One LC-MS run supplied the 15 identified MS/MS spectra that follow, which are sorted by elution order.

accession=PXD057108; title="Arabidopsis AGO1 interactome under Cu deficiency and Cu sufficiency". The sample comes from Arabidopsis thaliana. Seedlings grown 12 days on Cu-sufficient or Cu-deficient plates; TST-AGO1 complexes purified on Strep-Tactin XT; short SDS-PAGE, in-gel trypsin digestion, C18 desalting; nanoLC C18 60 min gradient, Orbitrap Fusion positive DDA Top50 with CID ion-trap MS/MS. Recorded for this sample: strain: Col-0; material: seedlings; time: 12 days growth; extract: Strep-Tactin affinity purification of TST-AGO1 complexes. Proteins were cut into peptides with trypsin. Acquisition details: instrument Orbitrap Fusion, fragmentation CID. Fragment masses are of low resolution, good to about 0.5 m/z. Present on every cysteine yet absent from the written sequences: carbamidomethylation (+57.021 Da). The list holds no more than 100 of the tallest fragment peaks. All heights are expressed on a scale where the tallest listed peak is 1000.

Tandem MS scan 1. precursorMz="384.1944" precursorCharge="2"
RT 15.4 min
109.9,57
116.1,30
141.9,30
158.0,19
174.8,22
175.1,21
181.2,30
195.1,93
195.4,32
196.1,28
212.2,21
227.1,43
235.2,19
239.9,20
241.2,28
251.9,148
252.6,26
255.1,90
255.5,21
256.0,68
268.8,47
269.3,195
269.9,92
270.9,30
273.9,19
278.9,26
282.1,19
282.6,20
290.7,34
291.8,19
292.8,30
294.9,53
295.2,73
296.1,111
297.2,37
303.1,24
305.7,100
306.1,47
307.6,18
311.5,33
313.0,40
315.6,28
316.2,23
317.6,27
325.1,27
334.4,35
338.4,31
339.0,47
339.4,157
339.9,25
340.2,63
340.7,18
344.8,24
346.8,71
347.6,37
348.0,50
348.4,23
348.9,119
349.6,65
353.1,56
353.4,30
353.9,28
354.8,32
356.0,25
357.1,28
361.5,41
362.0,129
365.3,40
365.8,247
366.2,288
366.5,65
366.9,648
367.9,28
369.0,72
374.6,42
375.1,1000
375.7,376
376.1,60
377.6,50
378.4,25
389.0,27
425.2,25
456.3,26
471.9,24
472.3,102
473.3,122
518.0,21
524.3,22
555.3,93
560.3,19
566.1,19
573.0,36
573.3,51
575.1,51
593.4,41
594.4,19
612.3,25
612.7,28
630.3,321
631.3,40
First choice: HGTPAER
Posterior probability: 0.95
Not ruled out: none
Mods: none
Bonds covered: 4 of 6
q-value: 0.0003
Order not fixed by the main ion series: P4-E6
What each peak is: 175.1 (y1) | 195.1 (b2) | 296.1 (b3) | 472.3 (y4) | 555.3 (y5-18) | 573.3 (y5) | 630.3 (y6) | 631.3 (y6 13C)

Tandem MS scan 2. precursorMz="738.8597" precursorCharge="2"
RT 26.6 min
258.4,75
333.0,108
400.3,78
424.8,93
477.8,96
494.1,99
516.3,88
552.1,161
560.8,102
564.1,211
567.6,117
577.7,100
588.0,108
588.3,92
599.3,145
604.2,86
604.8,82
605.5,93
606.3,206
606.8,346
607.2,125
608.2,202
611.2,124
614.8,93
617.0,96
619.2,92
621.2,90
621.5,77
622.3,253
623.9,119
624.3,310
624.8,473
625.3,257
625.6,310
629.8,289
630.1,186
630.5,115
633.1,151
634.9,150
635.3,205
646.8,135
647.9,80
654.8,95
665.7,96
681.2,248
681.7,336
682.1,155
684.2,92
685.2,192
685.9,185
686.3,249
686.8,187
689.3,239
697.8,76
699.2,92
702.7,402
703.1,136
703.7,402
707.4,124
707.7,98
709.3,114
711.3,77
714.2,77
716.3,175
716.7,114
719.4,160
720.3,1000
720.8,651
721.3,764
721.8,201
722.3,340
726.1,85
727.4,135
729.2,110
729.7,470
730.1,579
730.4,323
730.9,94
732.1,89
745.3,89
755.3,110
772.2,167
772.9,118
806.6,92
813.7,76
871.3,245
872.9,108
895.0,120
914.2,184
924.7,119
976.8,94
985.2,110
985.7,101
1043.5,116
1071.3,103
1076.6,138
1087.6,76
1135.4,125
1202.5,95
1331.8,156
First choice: FATNGDVHASSGVSK
Posterior probability: 0.90
Not ruled out: none
Mods: none
Bonds covered: 8 of 14
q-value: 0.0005
Order not fixed by the main ion series: F1-A2, T3-N4, G5-D6, V13-K15
What each peak is: 333.0 (y3) | 564.1 (y6) | 588.3 (b6-18) | 606.3 (b6) | 629.8 (y13^2) | 635.3 (y7) | 730.1 (precursor-18^2) | 772.2 (y8) | 871.3 (y9) | 1043.5 (y11) | 1087.6 (b11)

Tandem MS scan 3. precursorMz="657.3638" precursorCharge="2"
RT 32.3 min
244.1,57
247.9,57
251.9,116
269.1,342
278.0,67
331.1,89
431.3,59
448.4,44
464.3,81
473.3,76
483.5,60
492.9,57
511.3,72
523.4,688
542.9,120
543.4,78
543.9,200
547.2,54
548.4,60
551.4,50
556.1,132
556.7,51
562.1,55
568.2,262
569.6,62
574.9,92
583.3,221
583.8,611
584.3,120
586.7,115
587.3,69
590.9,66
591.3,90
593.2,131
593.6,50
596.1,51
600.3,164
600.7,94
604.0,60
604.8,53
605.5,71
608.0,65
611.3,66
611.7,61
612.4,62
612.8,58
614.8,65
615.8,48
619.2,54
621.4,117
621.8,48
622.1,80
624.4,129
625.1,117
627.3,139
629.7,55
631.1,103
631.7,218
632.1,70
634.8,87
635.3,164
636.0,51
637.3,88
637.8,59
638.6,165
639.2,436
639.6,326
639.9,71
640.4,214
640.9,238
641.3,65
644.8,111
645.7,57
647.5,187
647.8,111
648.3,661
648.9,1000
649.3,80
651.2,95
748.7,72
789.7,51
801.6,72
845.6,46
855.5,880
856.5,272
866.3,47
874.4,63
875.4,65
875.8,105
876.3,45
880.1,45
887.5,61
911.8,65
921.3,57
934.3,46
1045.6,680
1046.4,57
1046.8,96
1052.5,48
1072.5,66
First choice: NSEKPVGNISLR
Posterior probability: 0.90
Not ruled out: none
Mods: none
Bonds covered: 4 of 11
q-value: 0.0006
Order not fixed by the main ion series: S2-E3, V6-R12
What each peak is: 331.1 (b3) | 556.1 (b5) | 600.3 (y11^2) | 637.3 (b6-18) | 648.3 (precursor-18^2) | 855.5 (y8) | 856.5 (y8 13C)

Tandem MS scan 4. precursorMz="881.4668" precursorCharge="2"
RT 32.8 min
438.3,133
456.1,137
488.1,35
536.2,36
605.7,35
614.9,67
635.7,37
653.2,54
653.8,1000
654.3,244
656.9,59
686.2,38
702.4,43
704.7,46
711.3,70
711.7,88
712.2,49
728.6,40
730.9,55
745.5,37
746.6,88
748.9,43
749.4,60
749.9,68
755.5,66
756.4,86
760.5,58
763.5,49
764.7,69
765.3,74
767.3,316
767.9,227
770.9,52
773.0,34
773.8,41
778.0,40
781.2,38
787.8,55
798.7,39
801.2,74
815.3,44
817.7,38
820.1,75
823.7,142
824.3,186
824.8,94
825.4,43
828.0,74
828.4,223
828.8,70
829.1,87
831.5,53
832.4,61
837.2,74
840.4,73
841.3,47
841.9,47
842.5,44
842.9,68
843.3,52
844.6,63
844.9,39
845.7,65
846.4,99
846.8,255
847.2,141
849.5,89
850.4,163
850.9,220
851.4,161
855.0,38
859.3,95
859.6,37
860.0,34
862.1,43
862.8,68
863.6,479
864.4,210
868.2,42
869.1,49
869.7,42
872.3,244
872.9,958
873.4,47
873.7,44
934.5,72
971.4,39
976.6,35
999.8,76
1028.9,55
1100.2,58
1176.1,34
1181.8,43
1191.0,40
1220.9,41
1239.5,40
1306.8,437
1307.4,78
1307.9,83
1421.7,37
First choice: QVIDPSTSTSQEIKTK
Posterior probability: 0.90
Not ruled out: none
Mods: none
Bonds covered: 5 of 15
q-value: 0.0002
Order not fixed by the main ion series: Q1-V2, P5-S8, T9-S10, Q11-K16
What each peak is: 438.3 (b4-18) | 456.1 (b4) | 536.2 (b5-17) | 653.8 (y12^2) | 711.7 (y13^2) | 746.6 (y6) | 767.9 (y14^2) | 828.4 (b8) | 872.9 (precursor-18^2) | 934.5 (y8) | 1306.8 (y12) | 1421.7 (y13)

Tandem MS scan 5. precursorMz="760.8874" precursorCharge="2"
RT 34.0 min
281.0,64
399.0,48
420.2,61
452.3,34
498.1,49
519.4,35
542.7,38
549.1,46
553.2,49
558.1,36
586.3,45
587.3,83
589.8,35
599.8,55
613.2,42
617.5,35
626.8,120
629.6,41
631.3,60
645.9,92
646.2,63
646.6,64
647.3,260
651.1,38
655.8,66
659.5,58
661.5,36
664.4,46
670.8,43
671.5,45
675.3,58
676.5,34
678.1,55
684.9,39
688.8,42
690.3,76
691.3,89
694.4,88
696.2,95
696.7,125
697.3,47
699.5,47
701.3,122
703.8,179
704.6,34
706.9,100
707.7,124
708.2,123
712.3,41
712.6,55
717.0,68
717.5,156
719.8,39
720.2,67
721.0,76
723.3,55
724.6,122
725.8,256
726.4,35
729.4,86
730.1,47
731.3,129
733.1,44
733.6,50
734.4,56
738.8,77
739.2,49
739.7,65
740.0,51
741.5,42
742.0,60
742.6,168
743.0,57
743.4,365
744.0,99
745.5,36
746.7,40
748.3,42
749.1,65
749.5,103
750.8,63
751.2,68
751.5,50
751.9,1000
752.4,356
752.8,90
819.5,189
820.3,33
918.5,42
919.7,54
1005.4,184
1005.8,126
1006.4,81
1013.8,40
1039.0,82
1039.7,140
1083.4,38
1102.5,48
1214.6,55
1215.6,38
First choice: ETGEVSVGDKVICK
Posterior probability: 0.99
Not ruled out: none
Mods: only the fixed ones
Bonds covered: 8 of 13
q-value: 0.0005
Order not fixed by the main ion series: G3-V5, G8-D9, K10-V11, C13-K14
What each peak is: 420.2 (y3) | 498.1 (b5-18) | 645.9 (y12^2) | 647.3 (y5) | 696.7 (y13^2) | 731.3 (a8) | 751.9 (precursor-18^2) | 819.5 (y7) | 820.3 (y7 13C) | 918.5 (y8) | 1005.4 (y9) | 1083.4 (b11-18) | 1214.6 (b12)

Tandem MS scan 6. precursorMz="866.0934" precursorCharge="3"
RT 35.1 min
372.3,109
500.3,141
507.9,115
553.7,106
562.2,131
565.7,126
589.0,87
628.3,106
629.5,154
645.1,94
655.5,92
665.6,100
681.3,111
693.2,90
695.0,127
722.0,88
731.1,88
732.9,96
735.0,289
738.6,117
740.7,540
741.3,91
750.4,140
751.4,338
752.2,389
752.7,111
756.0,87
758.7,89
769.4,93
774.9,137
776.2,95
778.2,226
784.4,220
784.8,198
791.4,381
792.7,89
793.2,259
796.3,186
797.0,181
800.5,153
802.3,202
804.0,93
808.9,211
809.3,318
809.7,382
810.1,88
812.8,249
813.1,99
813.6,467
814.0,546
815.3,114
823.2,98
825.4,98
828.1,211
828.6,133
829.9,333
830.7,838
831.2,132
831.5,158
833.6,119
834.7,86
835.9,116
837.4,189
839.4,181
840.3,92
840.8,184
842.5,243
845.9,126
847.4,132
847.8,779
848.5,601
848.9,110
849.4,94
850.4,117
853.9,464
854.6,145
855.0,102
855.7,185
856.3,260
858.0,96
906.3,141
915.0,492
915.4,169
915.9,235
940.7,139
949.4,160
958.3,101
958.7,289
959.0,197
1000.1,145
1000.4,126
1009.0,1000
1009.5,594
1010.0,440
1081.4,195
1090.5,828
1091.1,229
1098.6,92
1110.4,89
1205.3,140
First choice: STDLYTSSSSSPQQQQQTPTIRR
Posterior probability: 0.99
Not ruled out: none
Mods: none
Bonds covered: 7 of 22
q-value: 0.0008
Order not fixed by the main ion series: S1-L4, P12-R23
What each peak is: 681.3 (b6) | 740.7 (y12^2) | 750.4 (b7-18) | 784.4 (y13^2) | 828.1 (y14^2) | 837.4 (b8-18 or y22^3) | 915.0 (y16^2) | 958.7 (y17^2) | 1009.0 (y18^2) | 1090.5 (y19^2)

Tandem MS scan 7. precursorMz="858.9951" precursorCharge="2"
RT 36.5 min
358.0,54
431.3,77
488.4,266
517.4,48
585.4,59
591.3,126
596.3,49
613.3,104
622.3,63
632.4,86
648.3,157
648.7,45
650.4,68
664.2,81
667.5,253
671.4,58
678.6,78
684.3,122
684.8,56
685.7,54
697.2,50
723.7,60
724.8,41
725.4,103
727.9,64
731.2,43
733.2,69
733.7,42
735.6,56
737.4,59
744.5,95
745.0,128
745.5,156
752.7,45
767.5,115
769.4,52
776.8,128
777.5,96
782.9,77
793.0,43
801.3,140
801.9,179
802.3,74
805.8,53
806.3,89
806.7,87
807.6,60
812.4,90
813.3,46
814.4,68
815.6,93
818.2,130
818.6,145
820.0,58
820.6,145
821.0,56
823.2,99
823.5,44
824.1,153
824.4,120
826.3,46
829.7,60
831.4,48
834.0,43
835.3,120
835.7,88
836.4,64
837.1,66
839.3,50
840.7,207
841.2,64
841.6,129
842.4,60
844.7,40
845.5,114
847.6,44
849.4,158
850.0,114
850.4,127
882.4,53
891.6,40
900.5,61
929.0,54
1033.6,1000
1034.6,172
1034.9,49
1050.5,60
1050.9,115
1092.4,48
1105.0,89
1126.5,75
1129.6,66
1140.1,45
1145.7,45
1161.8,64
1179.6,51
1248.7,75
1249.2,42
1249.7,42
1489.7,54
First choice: VKLQSQPTPAPGQLPR
Posterior probability: 0.90
Not ruled out: none
Mods: none
Bonds covered: 6 of 15
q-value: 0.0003
Order not fixed by the main ion series: V1-K2, L3-Q4, P7-T8, P9-A10, P11-R16
What each peak is: 650.4 (y6-17) | 667.5 (y6 or b6-17) | 684.3 (b6) | 745.5 (y14^2) | 818.6 (y8-17) | 835.3 (y8) | 850.0 (precursor-18^2) | 882.4 (b8) | 1033.6 (y10) | 1034.6 (y10 13C) | 1050.5 (b10) | 1129.6 (b11-18) | 1161.8 (y11) | 1248.7 (y12)

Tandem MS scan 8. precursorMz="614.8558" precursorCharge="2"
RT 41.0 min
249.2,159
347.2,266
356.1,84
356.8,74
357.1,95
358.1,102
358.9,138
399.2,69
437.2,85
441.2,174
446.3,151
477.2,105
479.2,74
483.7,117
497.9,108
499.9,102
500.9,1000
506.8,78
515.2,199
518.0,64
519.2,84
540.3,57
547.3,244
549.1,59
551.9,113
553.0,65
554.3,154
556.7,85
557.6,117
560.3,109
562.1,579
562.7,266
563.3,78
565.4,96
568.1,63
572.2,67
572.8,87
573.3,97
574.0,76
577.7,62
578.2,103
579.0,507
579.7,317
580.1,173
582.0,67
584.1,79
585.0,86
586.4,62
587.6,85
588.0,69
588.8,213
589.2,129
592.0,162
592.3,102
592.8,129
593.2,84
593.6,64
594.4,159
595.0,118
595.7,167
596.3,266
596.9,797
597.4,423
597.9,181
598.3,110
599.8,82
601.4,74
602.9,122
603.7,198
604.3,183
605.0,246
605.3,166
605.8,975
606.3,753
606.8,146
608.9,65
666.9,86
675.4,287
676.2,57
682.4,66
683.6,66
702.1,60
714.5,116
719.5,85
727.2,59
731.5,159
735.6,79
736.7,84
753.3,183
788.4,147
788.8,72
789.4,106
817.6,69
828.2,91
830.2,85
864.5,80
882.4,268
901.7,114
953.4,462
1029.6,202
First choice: AQQLLQTVATR
Posterior probability: 0.99
Not ruled out: none
Mods: none
Bonds covered: 8 of 10
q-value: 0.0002
Order not fixed by the main ion series: Q3-L4, T10-R11
What each peak is: 347.2 (y3) | 441.2 (b4) | 446.3 (y4) | 547.3 (y5) | 554.3 (b5) | 579.7 (y10^2) | 605.8 (precursor-18^2) | 675.4 (y6) | 676.2 (y6 13C) | 682.4 (b6) | 788.4 (y7) | 864.5 (b8-18) | 882.4 (b8) | 953.4 (b9) | 1029.6 (y9)

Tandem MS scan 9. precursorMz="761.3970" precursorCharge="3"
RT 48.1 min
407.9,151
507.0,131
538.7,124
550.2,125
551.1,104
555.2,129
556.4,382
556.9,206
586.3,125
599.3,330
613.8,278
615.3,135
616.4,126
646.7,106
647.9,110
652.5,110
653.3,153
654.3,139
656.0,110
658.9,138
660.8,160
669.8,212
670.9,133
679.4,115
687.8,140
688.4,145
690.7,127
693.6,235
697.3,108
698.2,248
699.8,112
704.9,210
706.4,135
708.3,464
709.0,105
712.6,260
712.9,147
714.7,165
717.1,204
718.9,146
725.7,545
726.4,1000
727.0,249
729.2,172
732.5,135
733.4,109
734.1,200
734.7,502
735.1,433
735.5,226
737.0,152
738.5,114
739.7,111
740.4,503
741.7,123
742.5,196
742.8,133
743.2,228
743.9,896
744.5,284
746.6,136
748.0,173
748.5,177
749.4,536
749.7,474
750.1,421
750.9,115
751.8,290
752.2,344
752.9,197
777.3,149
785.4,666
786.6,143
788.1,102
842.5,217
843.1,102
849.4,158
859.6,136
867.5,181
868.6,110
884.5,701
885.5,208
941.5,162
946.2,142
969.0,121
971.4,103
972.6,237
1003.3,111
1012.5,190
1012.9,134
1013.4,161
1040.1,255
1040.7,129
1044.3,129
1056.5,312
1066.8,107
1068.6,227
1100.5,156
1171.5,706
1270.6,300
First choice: TRDLENLVDDVKVSVGNSHGK
Posterior probability: 0.99
Not ruled out: none
Mods: none
Bonds covered: 12 of 20
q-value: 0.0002
Order not fixed by the main ion series: T1-R2, D3-E5, L7-V8, S14-V15, G16-H19
What each peak is: 507.0 (y10^2) | 556.4 (y11^2) | 586.3 (b10^2) | 599.3 (y6) | 615.3 (b5) | 699.8 (b12^2) | 729.2 (b6) | 740.4 (b13-18^2) | 749.4 (b13^2) | 777.3 (y15^2) | 785.4 (y8) | 842.5 (b7 or b15^2) | 884.5 (y9) | 885.5 (y9 13C) | 941.5 (b8) | 1012.5 (y10) | 1012.9 (y19^2) | 1040.1 (b19^2) | 1056.5 (b9) | 1068.6 (b20^2) | 1171.5 (b10) | 1270.6 (b11)

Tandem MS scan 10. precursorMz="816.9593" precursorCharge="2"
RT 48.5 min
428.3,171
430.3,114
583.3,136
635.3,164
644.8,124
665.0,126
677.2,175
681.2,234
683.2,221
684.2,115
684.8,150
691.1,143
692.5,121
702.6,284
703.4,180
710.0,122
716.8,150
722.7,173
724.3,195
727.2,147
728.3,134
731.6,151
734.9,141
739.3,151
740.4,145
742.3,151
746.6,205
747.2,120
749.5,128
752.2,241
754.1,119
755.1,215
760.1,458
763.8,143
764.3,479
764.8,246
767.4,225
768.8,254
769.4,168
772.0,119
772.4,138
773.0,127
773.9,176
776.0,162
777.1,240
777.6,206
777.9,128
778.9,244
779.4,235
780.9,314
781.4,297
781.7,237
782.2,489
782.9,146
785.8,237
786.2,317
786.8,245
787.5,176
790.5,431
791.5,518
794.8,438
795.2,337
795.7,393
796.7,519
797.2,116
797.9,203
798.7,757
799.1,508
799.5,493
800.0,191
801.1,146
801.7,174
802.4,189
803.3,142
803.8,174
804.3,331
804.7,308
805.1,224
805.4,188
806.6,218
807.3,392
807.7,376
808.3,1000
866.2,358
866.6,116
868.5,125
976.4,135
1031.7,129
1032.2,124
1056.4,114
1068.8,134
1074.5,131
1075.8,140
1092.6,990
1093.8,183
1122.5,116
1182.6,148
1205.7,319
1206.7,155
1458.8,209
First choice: ITGRIPESLTNIYR
Posterior probability: 0.99
Not ruled out: none
Mods: none
Bonds covered: 8 of 13
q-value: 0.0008
Order not fixed by the main ion series: I1-T2, G3-R4, P6-E7, L9-T10, I12-Y13
What each peak is: 428.3 (b4) | 710.0 (y12^2) | 749.5 (b7-18) | 767.4 (b7) | 779.4 (y6) | 808.3 (precursor-18^2) | 866.6 (y7) | 1068.8 (b10) | 1092.6 (y9) | 1182.6 (b11) | 1205.7 (y10) | 1206.7 (y10 13C) | 1458.8 (b13)

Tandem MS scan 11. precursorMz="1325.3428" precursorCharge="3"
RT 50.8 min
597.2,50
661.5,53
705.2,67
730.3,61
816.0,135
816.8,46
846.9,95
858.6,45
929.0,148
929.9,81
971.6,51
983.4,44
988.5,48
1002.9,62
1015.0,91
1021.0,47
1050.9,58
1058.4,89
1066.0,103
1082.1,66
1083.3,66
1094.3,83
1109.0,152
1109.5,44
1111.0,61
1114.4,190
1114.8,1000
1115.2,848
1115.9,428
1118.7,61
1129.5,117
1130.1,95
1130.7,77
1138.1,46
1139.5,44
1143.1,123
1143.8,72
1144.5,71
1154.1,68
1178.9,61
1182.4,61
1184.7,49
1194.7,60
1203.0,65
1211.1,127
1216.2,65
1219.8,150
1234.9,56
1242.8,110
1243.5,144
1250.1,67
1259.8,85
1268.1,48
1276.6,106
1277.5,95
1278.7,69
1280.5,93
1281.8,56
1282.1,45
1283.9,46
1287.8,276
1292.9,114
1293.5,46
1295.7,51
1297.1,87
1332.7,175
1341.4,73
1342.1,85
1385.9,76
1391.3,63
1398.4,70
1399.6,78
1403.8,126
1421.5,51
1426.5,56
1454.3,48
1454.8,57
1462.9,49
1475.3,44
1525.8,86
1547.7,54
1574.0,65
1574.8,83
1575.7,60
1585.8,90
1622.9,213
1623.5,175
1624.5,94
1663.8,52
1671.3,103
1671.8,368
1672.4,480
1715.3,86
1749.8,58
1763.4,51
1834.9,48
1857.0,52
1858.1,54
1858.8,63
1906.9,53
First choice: LTDESSPPPQQIQPVVAASATPEGVHTNGSATSSSLAITK
Posterior probability: 0.90
Not ruled out: none
Mods: none
Bonds covered: 11 of 39
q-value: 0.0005
Order not fixed by the main ion series: T2-S6, P9-I12, Q13-V16, A20-T21, P22-E23, G24-K40
What each peak is: 730.3 (b7) | 816.0 (y17^2) | 929.0 (y19^2) | 1015.0 (y21^2) | 1058.4 (y22^2) | 1094.3 (y23^2) | 1114.8 (y34^3) | 1129.5 (y24^2) | 1276.6 (b12-17) | 1277.5 (b12-17 13C) | 1287.8 (y39^3) | 1341.4 (y28^2) | 1574.8 (y32^2) | 1622.9 (y33^2) | 1671.3 (y34^2) | 1715.3 (b35^2 or y35^2) | 1857.0 (y19) | 1858.1 (y19 13C) | 1858.8 (b18)

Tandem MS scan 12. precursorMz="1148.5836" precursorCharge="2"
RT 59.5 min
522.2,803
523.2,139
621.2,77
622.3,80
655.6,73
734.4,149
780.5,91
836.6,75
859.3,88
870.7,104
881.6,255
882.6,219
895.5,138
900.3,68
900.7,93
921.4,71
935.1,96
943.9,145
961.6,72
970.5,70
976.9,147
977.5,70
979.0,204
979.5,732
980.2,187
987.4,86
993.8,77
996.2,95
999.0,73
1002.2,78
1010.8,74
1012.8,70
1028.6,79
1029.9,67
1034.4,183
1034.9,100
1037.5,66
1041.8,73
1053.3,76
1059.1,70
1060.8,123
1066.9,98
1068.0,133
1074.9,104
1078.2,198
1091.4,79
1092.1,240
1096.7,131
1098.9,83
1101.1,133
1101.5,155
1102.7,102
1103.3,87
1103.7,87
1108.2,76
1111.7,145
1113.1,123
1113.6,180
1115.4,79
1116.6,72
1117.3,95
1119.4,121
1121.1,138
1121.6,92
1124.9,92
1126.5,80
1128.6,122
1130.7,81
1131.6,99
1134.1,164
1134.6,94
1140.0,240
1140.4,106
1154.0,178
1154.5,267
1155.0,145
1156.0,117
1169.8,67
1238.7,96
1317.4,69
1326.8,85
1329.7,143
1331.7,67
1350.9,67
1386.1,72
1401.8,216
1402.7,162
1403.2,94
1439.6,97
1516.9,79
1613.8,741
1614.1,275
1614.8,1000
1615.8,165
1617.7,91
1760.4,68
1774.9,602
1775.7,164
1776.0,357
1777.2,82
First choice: (pyro)-QLDASGKPDSFTGKFLVPSYR
Posterior probability: 0.99
Not ruled out: none
Mods: cyclisation to pyroglutamate on the N-terminus
Bonds covered: 7 of 20
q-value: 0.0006
Taxon: Arabidopsis thaliana
Order not fixed by the main ion series: Q1-D3, A4-K7, S10-K14, L16-V17, P18-R21
What each peak is: 522.2 (y4) | 523.2 (y4 13C) | 734.4 (y6) | 780.5 (b8) | 881.6 (y7) | 895.5 (b9) | 979.5 (y18^2) | 1101.5 (a11) | 1401.8 (y12) | 1402.7 (y12 13C) | 1516.9 (y13) | 1613.8 (y14) | 1774.9 (b17)

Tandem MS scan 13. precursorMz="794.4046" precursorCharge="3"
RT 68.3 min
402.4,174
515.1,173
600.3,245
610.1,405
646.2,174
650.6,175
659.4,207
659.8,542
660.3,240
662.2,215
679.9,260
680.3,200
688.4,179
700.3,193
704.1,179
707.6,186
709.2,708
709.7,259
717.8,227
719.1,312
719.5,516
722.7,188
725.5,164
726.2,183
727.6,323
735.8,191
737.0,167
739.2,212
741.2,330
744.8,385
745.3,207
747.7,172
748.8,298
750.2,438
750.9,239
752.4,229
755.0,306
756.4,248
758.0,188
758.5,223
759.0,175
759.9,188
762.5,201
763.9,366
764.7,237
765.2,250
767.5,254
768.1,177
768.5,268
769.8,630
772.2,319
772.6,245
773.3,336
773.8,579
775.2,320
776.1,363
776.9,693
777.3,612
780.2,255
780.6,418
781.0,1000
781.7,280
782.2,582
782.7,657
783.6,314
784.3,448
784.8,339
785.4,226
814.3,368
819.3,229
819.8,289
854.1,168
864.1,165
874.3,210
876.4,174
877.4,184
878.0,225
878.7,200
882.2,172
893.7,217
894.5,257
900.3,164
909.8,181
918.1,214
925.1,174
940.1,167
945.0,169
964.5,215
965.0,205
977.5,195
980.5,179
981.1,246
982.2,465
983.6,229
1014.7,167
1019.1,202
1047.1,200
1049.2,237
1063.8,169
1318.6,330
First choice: LPPPPDASDEEAVVAYNTLLNR
Posterior probability: 0.90
Not ruled out: none
Mods: none
Bonds covered: 8 of 21
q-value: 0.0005
Order not fixed by the main ion series: L1-A7, D9-A12, Y16-L19, N21-R22
What each peak is: 402.4 (y3) | 610.1 (b12^2) | 659.8 (b13^2) | 688.4 (b7) | 709.2 (b14^2) | 744.8 (b15^2) | 775.2 (b8) | 893.7 (y7) | 964.5 (y8) | 1047.1 (b20^2) | 1063.8 (y9) | 1318.6 (b13)

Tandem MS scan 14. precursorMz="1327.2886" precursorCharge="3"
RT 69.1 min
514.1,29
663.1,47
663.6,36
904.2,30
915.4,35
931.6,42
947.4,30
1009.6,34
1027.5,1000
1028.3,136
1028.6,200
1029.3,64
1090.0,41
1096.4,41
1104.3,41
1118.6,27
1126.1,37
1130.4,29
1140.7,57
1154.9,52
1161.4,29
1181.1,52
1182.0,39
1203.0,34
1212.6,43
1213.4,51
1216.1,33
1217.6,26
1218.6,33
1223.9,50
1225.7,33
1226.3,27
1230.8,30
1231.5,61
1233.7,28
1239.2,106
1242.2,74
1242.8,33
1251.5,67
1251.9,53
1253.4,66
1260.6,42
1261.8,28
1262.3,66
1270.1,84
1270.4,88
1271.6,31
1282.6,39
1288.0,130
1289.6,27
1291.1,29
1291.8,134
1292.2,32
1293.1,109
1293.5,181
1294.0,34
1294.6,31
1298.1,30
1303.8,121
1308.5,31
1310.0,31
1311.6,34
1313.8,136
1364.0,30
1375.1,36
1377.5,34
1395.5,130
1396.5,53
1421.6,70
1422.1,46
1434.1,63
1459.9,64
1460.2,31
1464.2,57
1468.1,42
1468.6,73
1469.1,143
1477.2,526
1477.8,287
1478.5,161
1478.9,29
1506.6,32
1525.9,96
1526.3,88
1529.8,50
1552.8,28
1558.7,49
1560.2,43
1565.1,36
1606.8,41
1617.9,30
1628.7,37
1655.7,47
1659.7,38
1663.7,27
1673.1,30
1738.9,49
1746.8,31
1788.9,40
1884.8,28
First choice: SSHPCYGDTGVAYPQMANTSAIAAAFGGGLPPGITGTNDR
Posterior probability: 0.90
Not ruled out: none
Mods: only the fixed ones
Bonds covered: 10 of 39
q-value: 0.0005
Order not fixed by the main ion series: S1-D8, T9-G10, A12-Y13, P14-A24, A25-F26, P32-T37, N38-R40
What each peak is: 904.2 (b8) | 1027.5 (y10) | 1140.7 (y11) | 1161.4 (b11) | 1293.5 (y27^2) | 1311.6 (y14) | 1395.5 (b13) | 1396.5 (b13 13C) | 1459.9 (y30^2) | 1477.2 (b30^2) | 1525.9 (b31^2) | 1529.8 (y16) | 1788.9 (b37^2)

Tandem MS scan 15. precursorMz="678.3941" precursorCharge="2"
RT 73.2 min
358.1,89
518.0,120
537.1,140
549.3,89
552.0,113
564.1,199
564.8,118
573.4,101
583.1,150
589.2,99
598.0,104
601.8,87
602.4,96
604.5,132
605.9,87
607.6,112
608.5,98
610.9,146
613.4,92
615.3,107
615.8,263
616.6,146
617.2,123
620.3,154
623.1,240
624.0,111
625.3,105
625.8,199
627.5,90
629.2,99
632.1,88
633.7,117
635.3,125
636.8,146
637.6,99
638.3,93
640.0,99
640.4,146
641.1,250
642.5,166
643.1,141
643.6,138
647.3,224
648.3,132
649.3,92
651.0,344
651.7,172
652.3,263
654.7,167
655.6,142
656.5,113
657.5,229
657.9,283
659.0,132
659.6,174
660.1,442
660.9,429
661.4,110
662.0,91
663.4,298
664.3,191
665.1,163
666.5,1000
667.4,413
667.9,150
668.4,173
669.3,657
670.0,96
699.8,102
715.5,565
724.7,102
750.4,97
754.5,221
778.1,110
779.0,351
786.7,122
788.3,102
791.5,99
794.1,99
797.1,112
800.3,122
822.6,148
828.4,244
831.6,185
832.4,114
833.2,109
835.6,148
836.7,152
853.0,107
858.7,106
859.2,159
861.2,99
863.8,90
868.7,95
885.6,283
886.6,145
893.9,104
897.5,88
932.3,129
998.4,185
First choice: EEVLGILDQIVK
Posterior probability: 0.90
Not ruled out: none
Mods: none
Bonds covered: 5 of 11
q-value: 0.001
Order not fixed by the main ion series: E1-V3, D8-K12
What each peak is: 358.1 (b3) | 602.4 (y5) | 669.3 (precursor-18^2) | 715.5 (y6) | 754.5 (b7) | 828.4 (y7) | 885.6 (y8) | 886.6 (y8 13C)